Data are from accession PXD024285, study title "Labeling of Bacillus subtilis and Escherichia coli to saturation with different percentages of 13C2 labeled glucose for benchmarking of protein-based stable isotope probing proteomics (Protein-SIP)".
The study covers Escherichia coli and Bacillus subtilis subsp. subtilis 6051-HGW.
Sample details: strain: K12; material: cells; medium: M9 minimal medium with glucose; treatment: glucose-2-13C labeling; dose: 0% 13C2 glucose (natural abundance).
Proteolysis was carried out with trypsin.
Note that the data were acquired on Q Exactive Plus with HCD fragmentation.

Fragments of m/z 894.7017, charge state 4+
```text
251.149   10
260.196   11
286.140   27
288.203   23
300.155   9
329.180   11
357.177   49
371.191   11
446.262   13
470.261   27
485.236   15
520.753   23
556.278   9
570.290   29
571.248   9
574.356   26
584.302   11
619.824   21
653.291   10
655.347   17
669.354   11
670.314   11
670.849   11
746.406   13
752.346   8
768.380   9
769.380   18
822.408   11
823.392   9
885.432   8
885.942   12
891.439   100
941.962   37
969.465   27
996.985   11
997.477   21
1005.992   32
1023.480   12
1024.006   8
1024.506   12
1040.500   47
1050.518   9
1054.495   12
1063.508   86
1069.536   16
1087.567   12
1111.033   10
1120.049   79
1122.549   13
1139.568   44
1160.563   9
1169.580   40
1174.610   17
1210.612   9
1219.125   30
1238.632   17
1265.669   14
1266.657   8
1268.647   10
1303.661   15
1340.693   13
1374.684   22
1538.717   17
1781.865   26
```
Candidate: AVDAINAGQEAVVVLDQTPFYAESGGQVGDKGELK [confident, 99%]
Elemental formula: C156H247N41O55; Calculated mass: 3574.7791 Da; Error: -0.4 ppm; Share of listed intensity explained: 74%; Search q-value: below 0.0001; Source protein: Alanine--tRNA ligase (alaS, Q8X3W8); Position in protein: 479-513; Organism: Escherichia coli; Observed mass: 3574.778 Da; Order not shown by the fragments: A1-D3, G8-E10, P19-F20, G25-V28, G29-D30, G32-E33, L34-K35
Annotated peaks: y2 = 260.196, b3 = 286.140, internal DAI = 300.155, a4 = 329.180, b4 = 357.177, y4 = 446.262, b5 = 470.261, y5 = 574.356, b6 = 584.302, b7 = 655.347, y7 = 746.406, y15 2+ = 769.380, b9-H2O = 822.408, b9-NH3 = 823.392, y17 2+ = 891.439, y18 2+ = 941.962, b10 = 969.465, y19-H2O 2+ = 996.985, y19-NH3 2+ = 997.477, y19 2+ = 1005.992, b11-NH3 = 1023.480, b11 = 1040.500, y20-H2O 2+ = 1054.495, y20 2+ = 1063.508, y11 = 1087.567, y21-H2O 2+ = 1111.033, y21 2+ = 1120.049, b12-NH3 = 1122.549, b12 = 1139.568, y22 2+ = 1169.580, y12 = 1174.610, y23-NH3 2+ = 1210.612, y23 2+ = 1219.125, b13 = 1238.632, y24 2+ = 1268.647, y13 = 1303.661, y14 = 1374.684, y17 = 1781.865